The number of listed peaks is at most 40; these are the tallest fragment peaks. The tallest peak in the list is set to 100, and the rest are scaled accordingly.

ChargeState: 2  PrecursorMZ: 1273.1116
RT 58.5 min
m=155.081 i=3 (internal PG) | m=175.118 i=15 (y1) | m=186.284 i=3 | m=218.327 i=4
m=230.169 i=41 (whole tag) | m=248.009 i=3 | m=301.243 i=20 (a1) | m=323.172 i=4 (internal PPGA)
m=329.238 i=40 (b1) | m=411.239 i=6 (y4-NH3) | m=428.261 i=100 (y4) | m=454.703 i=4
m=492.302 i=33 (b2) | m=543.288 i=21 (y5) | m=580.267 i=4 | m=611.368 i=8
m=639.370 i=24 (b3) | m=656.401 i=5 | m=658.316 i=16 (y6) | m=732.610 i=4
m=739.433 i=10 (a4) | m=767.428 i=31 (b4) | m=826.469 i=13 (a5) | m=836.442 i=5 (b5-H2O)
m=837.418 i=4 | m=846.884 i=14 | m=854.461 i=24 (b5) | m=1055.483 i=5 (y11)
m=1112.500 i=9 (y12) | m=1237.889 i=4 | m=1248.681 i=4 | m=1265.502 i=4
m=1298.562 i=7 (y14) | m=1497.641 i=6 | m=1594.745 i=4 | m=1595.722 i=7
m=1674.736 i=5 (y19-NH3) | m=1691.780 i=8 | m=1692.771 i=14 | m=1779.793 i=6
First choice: (tmt)-VYFQSPPGAAGEGPGGADDDGPVR (confidence 99%)
Modifications: a TMT 6/10/11-plex tag on the N-terminus
Precursor mass error: +0.1 ppm
Intensity explained: 80%
Bonds covered: 12 of 23
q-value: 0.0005
From protein: Protein phosphatase 1 regulatory subunit 14B (Ppp1r14b, Q62084)
Location: 28-51
Organism: Mus musculus
Observed mass: 2544.209 Da
Residues the ladder does not order: P6-A10, G11-E12, P14-D18, G21-V23

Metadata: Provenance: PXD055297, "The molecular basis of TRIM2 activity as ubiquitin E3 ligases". Organisms in this study: Homo sapiens and Mus musculus. Recorded for this sample: method: TMT isobaric labelling, high pH reversed-phase fractionation, nanoLC-MS/MS DDA; fraction: fraction 10. Protein cleavage by trypsin. Fragmentation = HCD.